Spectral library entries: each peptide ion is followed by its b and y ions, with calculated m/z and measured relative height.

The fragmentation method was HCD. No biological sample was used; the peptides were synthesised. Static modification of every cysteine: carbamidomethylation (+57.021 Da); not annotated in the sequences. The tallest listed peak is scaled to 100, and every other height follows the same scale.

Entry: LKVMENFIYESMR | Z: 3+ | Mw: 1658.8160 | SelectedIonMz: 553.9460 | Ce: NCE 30
- 685.30; 100% [y5]
- 862.45; 25% [b7]
- 522.23; 23% [y4]
- 393.19; 19% [y3]
- 798.38; 13% [y6]
- 715.38; 8% [b6]
- 343.15; 5% [y5^2]
- 175.12; 5% [y1]
- 975.53; 3% [b8]
- 601.34; 2% [b5]
- 242.19; 2% [b2]
- 431.73; 2% [b7^2]
- 358.19; 2% [b6^2]
- 945.45; 1% [y7]
- 341.25; 1% [b3]
- 306.16; 1% [y2]
END

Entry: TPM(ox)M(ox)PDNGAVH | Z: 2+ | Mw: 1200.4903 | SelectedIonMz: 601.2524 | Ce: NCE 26
- 156.08; 100% [y1]
- 550.73; 97% [y10^2]
- 709.33; 89% [y7]
- 502.20; 73% [y9^2]
- 493.18; 40% [b4]
- 1046.43; 38% [b10]
- 255.15; 20% [y2]
- 856.36; 20% [y8]
- 1003.40; 17% [y9]
- 497.25; 16% [y5]
- 705.26; 13% [b6]
- 947.36; 12% [b9]
- 199.11; 10% [b2]
- 346.14; 6% [b3]
- 383.20; 5% [y4]
- 612.27; 4% [y6]
- 819.30; 3% [b7]
- 355.17; 3% [y7^2]
- 876.32; 3% [b8]
- 326.18; 3% [y3]
- 428.68; 2% [y8^2]
END

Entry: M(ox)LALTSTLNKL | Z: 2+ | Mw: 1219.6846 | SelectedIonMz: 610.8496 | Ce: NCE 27
- 960.57; 100% [y9]
- 261.13; 74% [b2]
- 889.54; 69% [y8]
- 332.16; 63% [b3]
- 776.45; 61% [y7]
- 675.40; 26% [y6]
- 445.25; 16% [b4]
- 374.24; 12% [y3]
- 260.20; 11% [y2]
- 1073.66; 8% [y10]
- 546.30; 8% [b5]
- 588.37; 7% [y5]
- 487.32; 6% [y4]
- 545.30; 5% [b10^2]
- 847.46; 5% [b8]
- 734.38; 2% [b7]
- 132.10; 2% [y1]
- 633.33; 2% [b6]
- 388.73; 1% [y7^2]
END

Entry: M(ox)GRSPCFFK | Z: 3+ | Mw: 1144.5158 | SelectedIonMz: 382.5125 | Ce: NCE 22
- 499.75; 100% [y8^2]
- 441.25; 81% [y3]
- 294.18; 24% [y2]
- 147.11; 24% [y1]
- 601.28; 20% [y4]
- 349.67; 17% [y5^2]
- 471.24; 12% [y7^2]
- 221.13; 6% [y3^2]
- 353.14; 6% [b6^2]
- 698.33; 6% [y5]
- 448.20; 5% [b4]
- 705.28; 5% [b6]
- 852.35; 4% [b7]
- 426.68; 3% [b7^2]
- 273.13; 3% [b5^2]
- 393.19; 3% [y6^2]
- 224.60; 2% [b4^2]
- 785.37; 2% [y6]
- 545.25; 1% [b5]
- 181.09; 1% [b3^2]
END

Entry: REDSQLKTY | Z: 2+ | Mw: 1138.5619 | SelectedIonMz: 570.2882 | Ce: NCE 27
- 479.75; 100% [b8^2]
- 283.13; 45% [y2]
- 729.35; 42% [b6]
- 857.45; 32% [b7]
- 616.27; 16% [b5]
- 411.22; 13% [y3]
- 429.23; 9% [b7^2]
- 401.18; 9% [b3]
- 182.08; 7% [y1]
- 524.31; 2% [y4]
- 739.40; 2% [y6]
- 308.64; 2% [b5^2]
- 488.21; 2% [b4]
- 286.15; 1% [b2]
- 365.18; 1% [b6^2]
- 983.47; 1% [y8]
- 854.43; 1% [y7]
- 958.50; 1% [b8]
END

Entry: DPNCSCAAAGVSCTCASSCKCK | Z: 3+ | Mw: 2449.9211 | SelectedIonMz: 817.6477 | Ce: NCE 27
- 982.89; 100% [y18^2]
- 1062.91; 73% [y19^2]
- 788.32; 72% [y14^2]
- 939.38; 71% [y17^2]
- 823.84; 63% [y15^2]
- 752.80; 54% [y13^2]
- 859.36; 49% [y16^2]
- 1348.51; 42% [y11]
- 674.76; 41% [y11^2]
- 1119.93; 38% [y20^2]
- 1004.36; 30% [b10]
- 1000.40; 28% [y8]
- 1101.45; 28% [y9]
- 769.33; 27% [y6]
- 840.37; 22% [y7]
- 724.29; 22% [y12^2]
- 876.30; 21% [b8]
- 487.16; 21% [b4]
- 213.09; 18% [b2]
- 307.14; 16% [y2]
- 682.30; 15% [y5]
- 1103.42; 14% [b11]
- 631.24; 14% [y10^2]
- 1504.60; 14% [y13]
- 327.13; 13% [b3]
- 1261.48; 12% [y10]
- 947.33; 12% [b9]
- 1575.64; 12% [y14]
- 805.26; 12% [b7]
- 147.11; 10% [y1]
- 551.23; 9% [y9^2]
- 734.22; 8% [b6]
- 1350.49; 8% [b13]
- 574.19; 8% [b5]
- 385.17; 7% [y6^2]
- 500.70; 6% [y8^2]
- 595.27; 6% [y4]
END

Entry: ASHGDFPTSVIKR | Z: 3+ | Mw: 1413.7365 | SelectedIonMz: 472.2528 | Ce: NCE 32
- 602.40; 100% [y5]
- 615.25; 87% [b6]
- 416.30; 62% [y3]
- 703.45; 57% [y6]
- 175.12; 38% [y1]
- 515.37; 36% [y4]
- 468.18; 25% [b5]
- 400.75; 22% [y7^2]
- 303.21; 21% [y2]
- 800.50; 17% [y7]
- 301.70; 12% [y5^2]
- 296.14; 9% [b3]
- 560.31; 9% [y10^2]
- 356.66; 8% [b7^2]
- 258.19; 7% [y4^2]
- 474.29; 6% [y8^2]
- 628.84; 6% [y11^2]
- 208.65; 4% [y3^2]
- 159.08; 3% [b2]
- 900.38; 3% [b9]
- 353.16; 3% [b4]
- 813.35; 2% [b8]
- 407.18; 2% [b8^2]
- 308.13; 2% [b6^2]
- 1119.62; 2% [y10]
- 947.57; 2% [y8]
- 672.36; 1% [y12^2]
END

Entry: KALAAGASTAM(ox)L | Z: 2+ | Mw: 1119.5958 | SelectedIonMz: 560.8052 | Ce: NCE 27
- 842.47; 100% [b10]
- 279.14; 88% [y2]
- 421.74; 35% [b10^2]
- 495.26; 33% [b11^2]
- 132.10; 31% [y1]
- 989.51; 19% [b11]
- 771.44; 19% [b9]
- 583.36; 15% [b7]
- 350.17; 13% [y3]
- 384.26; 10% [b4]
- 455.30; 10% [b5]
- 538.25; 9% [y5]
- 670.39; 7% [b8]
- 313.22; 6% [b3]
END

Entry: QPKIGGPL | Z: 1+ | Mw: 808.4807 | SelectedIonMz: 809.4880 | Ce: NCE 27
- 584.38; 100% [y6]
- 467.30; 33% [b4]
- 681.43; 17% [y7]
- 581.34; 17% [b6]
- 354.21; 15% [b3]
- 524.32; 10% [b5]
- 456.28; 10% [y5]
END

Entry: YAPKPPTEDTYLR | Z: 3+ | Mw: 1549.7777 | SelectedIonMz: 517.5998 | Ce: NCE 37
- 546.27; 100% [y9^2]
- 1091.54; 37% [y9]
- 994.48; 35% [y8]
- 497.75; 29% [y8^2]
- 552.31; 24% [y4]
- 667.34; 17% [y5]
- 897.43; 16% [y7]
- 235.11; 14% [b2]
- 796.38; 12% [y6]
- 175.12; 11% [y1]
- 451.27; 9% [y3]
- 288.20; 6% [y2]
- 610.32; 2% [y10^2]
- 1219.63; 1% [y10]
- 276.66; 1% [y4^2]
- 279.16; 1% [b5^2]
- 557.31; 1% [b5]
- 449.22; 1% [y7^2]
END

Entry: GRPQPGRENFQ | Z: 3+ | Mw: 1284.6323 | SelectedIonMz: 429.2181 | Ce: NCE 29
- 496.75; 100% [b9^2]
- 147.08; 27% [y1]
- 570.29; 27% [b10^2]
- 488.24; 13% [y8^2]
- 439.24; 11% [b4]
- 214.13; 10% [b2]
- 439.73; 5% [b8^2]
- 294.14; 4% [y2]
- 375.21; 3% [b7^2]
- 424.21; 3% [y7^2]
- 311.18; 2% [b3]
- 847.41; 2% [y7]
- 220.12; 1% [b4^2]
- 750.35; 1% [y6]
- 268.65; 1% [b5^2]
- 297.16; 1% [b6^2]
- 693.33; 1% [y5]
- 537.23; 1% [y4]
- 975.46; 1% [y8]
- 593.32; 1% [b6]
- 992.50; 1% [b9]
- 536.29; 1% [b5]
END

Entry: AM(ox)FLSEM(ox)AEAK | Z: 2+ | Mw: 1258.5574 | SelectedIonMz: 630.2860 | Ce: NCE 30
- 219.08; 100% [b2]
- 1041.49; 99% [y9]
- 781.34; 74% [y7]
- 366.15; 57% [b3]
- 894.42; 45% [y8]
- 147.11; 14% [y1]
- 218.15; 14% [y2]
- 694.31; 13% [y6]
- 565.27; 11% [y5]
- 418.23; 9% [y4]
- 594.77; 6% [y10^2]
- 347.19; 3% [y3]
- 695.31; 3% [b6]
- 521.25; 2% [y9^2]
- 479.23; 2% [b4]
END